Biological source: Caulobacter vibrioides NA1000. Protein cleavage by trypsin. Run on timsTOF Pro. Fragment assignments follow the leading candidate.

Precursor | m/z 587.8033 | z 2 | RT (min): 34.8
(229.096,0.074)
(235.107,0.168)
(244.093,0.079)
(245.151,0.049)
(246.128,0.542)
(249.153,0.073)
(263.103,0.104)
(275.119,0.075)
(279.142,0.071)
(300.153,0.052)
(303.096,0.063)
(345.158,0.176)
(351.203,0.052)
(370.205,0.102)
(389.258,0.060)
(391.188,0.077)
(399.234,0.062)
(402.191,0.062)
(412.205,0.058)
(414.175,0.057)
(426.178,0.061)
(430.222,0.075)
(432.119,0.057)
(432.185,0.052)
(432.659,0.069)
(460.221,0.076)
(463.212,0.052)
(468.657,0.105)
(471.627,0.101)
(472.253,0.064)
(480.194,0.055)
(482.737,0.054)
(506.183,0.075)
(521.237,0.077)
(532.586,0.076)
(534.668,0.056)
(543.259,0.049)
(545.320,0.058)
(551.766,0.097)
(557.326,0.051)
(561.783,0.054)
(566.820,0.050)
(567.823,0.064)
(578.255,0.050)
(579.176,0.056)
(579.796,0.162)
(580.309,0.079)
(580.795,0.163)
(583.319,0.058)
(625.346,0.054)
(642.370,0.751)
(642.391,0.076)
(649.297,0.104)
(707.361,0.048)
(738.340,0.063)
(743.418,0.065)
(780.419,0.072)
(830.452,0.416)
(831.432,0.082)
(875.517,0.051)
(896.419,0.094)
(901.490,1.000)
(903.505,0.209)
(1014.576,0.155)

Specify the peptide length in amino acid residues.
Its length is 10 residues.

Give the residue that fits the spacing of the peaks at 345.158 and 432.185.
The residue mass of serine (S) is 87.032, which matches the gap of 87.027.

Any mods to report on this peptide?
Yes, record carbamidomethylation on C1.

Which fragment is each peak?
ion	m/z
a(2)	246.13
b(3)	345.16
b(4)-H2O	414.18
b(4)	432.19
y(4)	545.32
y(5)-NH3	625.35
y(5)	642.37
y(6)	743.42
y(7)	830.45
y(8)	901.49
y(9)	1014.58

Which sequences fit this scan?
C(+57.02)LASTPWIAR
Reliability: 99%